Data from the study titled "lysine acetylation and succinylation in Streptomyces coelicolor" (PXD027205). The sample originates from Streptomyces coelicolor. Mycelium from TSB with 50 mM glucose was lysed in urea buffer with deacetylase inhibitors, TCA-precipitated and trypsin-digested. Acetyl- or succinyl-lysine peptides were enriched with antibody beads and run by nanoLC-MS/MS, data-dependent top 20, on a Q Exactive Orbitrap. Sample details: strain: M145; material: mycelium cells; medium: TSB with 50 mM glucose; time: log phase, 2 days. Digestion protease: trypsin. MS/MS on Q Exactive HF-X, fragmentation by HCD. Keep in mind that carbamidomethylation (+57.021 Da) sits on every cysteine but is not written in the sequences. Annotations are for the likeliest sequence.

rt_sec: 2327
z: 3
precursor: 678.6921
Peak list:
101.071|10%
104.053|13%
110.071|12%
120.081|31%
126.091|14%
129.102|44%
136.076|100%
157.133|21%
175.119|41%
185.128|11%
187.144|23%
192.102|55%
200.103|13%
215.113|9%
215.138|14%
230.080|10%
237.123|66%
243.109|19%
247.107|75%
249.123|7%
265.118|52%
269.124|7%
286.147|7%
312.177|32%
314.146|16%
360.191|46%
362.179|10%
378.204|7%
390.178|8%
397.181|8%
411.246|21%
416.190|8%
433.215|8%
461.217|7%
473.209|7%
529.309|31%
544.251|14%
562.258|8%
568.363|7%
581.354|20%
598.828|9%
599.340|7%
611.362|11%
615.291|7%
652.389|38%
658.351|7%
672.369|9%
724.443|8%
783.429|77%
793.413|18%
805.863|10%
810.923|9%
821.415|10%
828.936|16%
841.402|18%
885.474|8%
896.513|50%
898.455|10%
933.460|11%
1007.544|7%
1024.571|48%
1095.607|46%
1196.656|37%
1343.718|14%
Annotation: 101.071 -> immonium Q | 104.053 -> immonium M | 110.071 -> immonium H | 120.081 -> immonium F | 126.091 -> immonium K(ac)-NH3 | 136.076 -> immonium Y | 157.133 -> internal LA-CO | 175.119 -> y1 | 185.128 -> internal LA | 187.144 -> internal TL-CO | 200.103 -> internal AQ | 215.138 -> internal TL | 237.123 -> a2 | 243.109 -> internal AGGG | 247.107 -> b2-H2O | 249.123 -> internal FT | 265.118 -> b2 | 312.177 -> y2 | 360.191 -> b3-H2O | 378.204 -> b3 | 411.246 -> y3 | 581.354 -> y4 | 598.828 -> y10++ | 652.389 -> y5 | 672.369 -> y11++ | 783.429 -> y6 | 793.413 -> y15++ | 828.936 -> y16++ | 885.474 -> y17++ | 896.513 -> y7 | 1007.544 -> y8-NH3 | 1024.571 -> y8 | 1095.607 -> y9 | 1196.656 -> y10 | 1343.718 -> y11
Matches:
1. YTLAGGGAFTAQIMAK[Acetyl]VHR - almost certain
PTMs: acetylation on K16; Molecular formula: C91H144N26O25S; Bonds covered: 14 of 18; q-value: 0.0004; Protein: Export associated protein (SCO1965, Q9Z501); Protein positions: 144-162; Stretches of unproven order: Y1-T2, G5-A8